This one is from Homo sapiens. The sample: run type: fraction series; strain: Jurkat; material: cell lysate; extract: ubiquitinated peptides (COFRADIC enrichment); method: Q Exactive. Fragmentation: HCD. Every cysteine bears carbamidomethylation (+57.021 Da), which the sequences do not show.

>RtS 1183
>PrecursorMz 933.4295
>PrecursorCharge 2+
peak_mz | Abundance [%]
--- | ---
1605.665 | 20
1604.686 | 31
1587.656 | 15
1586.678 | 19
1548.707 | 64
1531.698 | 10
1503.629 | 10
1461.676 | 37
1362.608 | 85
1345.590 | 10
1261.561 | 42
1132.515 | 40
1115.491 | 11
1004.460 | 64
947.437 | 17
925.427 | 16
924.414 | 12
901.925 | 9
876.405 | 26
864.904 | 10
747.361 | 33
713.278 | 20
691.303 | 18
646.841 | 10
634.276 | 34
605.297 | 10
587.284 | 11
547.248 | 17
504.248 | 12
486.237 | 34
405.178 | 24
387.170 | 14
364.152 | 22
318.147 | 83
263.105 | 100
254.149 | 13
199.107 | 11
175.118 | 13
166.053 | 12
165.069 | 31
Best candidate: [Acetyl]-M[Oxidation]KSVTEQGAELSNEER
How sure: 0.98
Alternative assignments: none in contention
PTMs: acetylation on the N-terminus and oxidation on M1; Elemental formula: C74H124N22O32S; Calculated mass: 1864.8473 Da; Precursor mass error: -1.5 ppm; Share of listed intensity explained: 66%; Source protein: 14-3-3 protein zeta/delta (YWHAZ, P63104); Precursor neutral mass: 1864.844 Da
Identified fragments: 175.12 [y1+], 547.25 [y4+], 634.28 [y5+], 747.36 [y6+], 876.41 [y7+], 947.44 [y8+], 1004.46 [y9+], 1132.52 [y10+], 1261.56 [y11+], 1362.61 [y12+], 1461.68 [y13+], 1548.71 [y14+], 318.15 [b2+], 405.18 [b3+], 504.25 [b4+], 605.30 [b5+], 1115.49 [y10-NH3+], 1345.59 [y12-NH3+], 254.15 [b2-CH4SO+], 387.17 [b3-H2O+], 486.24 [b4-H2O+], 587.28 [b5-H2O+], 924.41 [precursor-H2O++]